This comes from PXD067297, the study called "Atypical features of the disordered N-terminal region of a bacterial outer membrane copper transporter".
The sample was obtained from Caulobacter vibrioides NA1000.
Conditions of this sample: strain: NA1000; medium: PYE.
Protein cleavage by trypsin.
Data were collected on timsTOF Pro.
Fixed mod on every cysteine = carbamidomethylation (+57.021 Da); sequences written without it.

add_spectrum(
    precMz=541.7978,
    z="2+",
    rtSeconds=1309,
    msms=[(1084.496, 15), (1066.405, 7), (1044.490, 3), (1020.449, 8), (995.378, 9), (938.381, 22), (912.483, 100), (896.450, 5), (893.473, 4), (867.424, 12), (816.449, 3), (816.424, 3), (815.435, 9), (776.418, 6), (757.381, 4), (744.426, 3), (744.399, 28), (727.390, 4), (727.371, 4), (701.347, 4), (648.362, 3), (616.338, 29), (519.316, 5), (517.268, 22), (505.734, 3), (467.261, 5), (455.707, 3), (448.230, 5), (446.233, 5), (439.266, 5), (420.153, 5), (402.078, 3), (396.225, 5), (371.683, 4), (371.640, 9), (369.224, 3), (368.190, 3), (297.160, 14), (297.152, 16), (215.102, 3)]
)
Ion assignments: 446.233 y(4); 517.268 y(5); 616.338 y(6); 744.399 y(7); 815.435 y(8); 912.483 y(9); 467.261 b(5); 727.371 y(7)-NH3; 448.230 y(9)-NH3++; 776.418 b(9)-NH3; 439.266 a(5); 215.102 int. VD; 297.152 int. PAQ; 396.225 int. VPAQ
Candidate peptides:
- AVPAQVAGVDR, 99%
Chemical formula: C46H79N15O15 | Bond coverage: 6 of 10 | Protein match: Histidinol dehydrogenase (hisD, Q9A5V1) | Location: 145-155 | Species: Caulobacter vibrioides | Cleavage: one end was not made by the enzyme | Residues whose order the peaks leave open: A1-V2, G8-R11